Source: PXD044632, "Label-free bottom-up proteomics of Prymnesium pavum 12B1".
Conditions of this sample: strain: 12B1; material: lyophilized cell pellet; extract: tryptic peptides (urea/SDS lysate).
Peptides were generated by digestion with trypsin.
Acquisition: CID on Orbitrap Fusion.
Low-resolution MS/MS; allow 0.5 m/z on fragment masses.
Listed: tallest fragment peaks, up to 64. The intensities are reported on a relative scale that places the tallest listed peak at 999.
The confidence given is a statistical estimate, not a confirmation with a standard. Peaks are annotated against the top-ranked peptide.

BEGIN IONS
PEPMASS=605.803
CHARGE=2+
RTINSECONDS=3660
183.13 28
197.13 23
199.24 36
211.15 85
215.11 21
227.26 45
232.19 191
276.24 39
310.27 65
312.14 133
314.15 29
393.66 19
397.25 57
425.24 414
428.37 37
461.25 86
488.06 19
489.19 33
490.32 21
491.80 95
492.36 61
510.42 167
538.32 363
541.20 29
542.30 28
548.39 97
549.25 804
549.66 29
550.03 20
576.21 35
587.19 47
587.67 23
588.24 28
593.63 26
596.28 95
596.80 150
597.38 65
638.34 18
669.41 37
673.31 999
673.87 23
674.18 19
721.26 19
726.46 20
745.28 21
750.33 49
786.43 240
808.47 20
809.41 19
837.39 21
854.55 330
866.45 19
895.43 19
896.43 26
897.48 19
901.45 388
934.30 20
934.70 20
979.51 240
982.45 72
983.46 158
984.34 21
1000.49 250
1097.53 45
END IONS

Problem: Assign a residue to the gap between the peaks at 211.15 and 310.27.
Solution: With a residue mass of 99.07, valine (V) matches the gap of 99.12.

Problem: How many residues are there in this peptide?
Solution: Number of residues: 11.

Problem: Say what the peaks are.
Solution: {"673.31": "y6", "549.25": "y10 2+", "425.24": "b4", "901.45": "y8", "538.32": "b5", "1000.49": "y9", "979.51": "b9", "786.43": "y7", "232.19": "y2", "510.42": "a5", "983.46": "y9-NH3", "596.80": "p-H2O 2+", "491.80": "y9-H2O 2+", "461.25": "y4", "211.15": "b2", "982.45": "y9-H2O", "310.27": "b3", "397.25": "a4", "750.33": "b7", "1097.53": "y10", "576.21": "y5", "183.13": "a2", "215.11": "y2-NH3", "984.34": "y9-NH3 isotope"}

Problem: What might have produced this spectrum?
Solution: IPVDLPDNDGR
Match probability: 99%
Alternatives: nothing close

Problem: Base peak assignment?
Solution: Ion: y6. m/z: 673.31. Corresponds to the last 6 residues (PDNDGR), charge 1+.